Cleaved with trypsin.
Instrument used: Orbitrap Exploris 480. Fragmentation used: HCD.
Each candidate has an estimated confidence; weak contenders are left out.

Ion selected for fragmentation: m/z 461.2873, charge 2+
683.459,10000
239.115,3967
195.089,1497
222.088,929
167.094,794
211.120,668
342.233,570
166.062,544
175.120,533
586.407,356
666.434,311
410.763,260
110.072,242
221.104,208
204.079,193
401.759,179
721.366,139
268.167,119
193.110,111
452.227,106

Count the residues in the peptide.
Residues: 8.

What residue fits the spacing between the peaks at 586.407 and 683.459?
The interval measures 97.052 and matches proline (P), residue mass 97.053.

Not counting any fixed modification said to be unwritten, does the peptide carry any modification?
No, there is none to report.

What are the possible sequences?
THPGLIKR
Estimated probability: 99%

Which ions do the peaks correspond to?
y6 = 683.46 | b2 = 239.12 | a2 = 211.12 | y6(2+) = 342.23 | y1 = 175.12 | y5 = 586.41 | y6-17 = 666.43 | y7(2+) = 410.76 | imm. H = 110.07 | b2-18 = 221.10 | int PGL = 268.17

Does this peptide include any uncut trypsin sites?
Cleavage did not occur after K7; the total is 1.

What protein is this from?
Transcription termination/antitermination protein NusA (nusA, A0A8S0X0F1), residues 199 to 206.

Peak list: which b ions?
b2.

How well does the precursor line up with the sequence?
With a calculated m/z of 461.2851, the error comes to +4.8 ppm.